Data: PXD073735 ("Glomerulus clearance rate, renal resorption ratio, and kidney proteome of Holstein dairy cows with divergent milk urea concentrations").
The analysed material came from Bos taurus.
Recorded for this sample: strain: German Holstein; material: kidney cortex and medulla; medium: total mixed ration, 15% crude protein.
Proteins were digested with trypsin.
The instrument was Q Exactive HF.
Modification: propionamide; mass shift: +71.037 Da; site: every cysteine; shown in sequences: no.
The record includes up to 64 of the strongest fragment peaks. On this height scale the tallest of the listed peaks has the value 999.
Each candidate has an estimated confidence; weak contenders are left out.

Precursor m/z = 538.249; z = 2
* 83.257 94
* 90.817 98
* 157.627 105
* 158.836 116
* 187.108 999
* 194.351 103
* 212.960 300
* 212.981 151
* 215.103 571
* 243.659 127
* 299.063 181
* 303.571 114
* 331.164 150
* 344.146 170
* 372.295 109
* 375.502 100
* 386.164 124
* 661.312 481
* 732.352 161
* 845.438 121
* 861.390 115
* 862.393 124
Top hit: DVEAPSSNEK (confidence 0.90)
Mods: none
Formula: C43H70N12O20
Calculated monoisotopic mass: 1074.4829 Da
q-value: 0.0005
Taxon: Bos taurus
Neutral mass: 1074.483 Da
Peak annotations: 661.31 [y6] | 331.16 [y6++] | 732.35 [y7] | 861.39 [y8] | 215.10 [b2] | 344.15 [b3] | 187.11 [a2] | 862.39 [y8 13C]